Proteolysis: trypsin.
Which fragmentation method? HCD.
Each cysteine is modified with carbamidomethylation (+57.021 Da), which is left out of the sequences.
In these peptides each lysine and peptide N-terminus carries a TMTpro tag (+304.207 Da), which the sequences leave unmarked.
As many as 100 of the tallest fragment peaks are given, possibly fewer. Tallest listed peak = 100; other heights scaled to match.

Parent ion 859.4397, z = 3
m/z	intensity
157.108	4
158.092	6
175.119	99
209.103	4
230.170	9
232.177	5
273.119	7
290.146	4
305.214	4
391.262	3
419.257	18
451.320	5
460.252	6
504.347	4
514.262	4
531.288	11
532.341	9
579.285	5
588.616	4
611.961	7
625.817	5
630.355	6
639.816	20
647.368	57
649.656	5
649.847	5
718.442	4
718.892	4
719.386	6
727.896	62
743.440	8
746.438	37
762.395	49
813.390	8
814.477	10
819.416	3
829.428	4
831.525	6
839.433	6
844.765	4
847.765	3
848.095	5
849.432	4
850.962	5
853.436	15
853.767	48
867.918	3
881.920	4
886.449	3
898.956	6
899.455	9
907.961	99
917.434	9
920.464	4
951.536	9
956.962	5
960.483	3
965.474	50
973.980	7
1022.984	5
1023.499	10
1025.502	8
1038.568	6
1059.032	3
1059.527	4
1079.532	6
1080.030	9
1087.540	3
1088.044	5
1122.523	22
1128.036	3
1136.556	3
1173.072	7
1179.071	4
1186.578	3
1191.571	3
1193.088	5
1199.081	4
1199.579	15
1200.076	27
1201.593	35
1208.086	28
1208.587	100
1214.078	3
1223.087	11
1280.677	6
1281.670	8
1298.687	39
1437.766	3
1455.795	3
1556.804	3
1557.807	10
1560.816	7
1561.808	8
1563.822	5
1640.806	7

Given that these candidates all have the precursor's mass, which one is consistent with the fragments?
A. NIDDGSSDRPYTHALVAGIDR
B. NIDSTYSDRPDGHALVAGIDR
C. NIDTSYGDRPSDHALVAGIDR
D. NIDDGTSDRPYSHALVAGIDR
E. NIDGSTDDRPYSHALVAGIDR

Choose D, NIDDGTSDRPYSHALVAGIDR.

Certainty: 99%
Peak identities: y1-H2O 157.108; y1-NH3 158.092; y1 175.119; internal HA 209.103; y2-NH3 273.119; y2 290.146; intact tag 305.214; a1 391.262; b1 419.257; y4 460.252; a2 504.347; y5-NH3 514.262; y5 531.288; b2 532.341; y6 630.355; b9^2 639.816; b3 647.368; y12^2 649.847; y13-H2O^2 718.892; y13-NH3^2 719.386; y13^2 727.896; y7 743.440; b4 762.395; b12^2 813.390; y8 814.477; b5 819.416; p-H2O^3 853.436; p-NH3^3 853.767; b13^2 881.920; y17-H2O^2 898.956; y17-NH3^2 899.455; y17^2 907.961; b14^2 917.434; b6 920.464; y9 951.536; y18-NH3^2 956.962; y18^2 965.474; b15^2 973.980; y19^2 1022.984; y10 1038.568; b17^2 1059.032; b17^2 M+1 1059.527; y20^2 1079.532; y20^2 M+1 1080.030; b18^2 1087.540; b18^2 M+1 1088.044; b8 1122.523; b20-NH3^2 1193.088; b20^2 1201.593; y12-H2O 1280.677; y12-H2O M+1 1281.670; y12 1298.687; y13-NH3 1437.766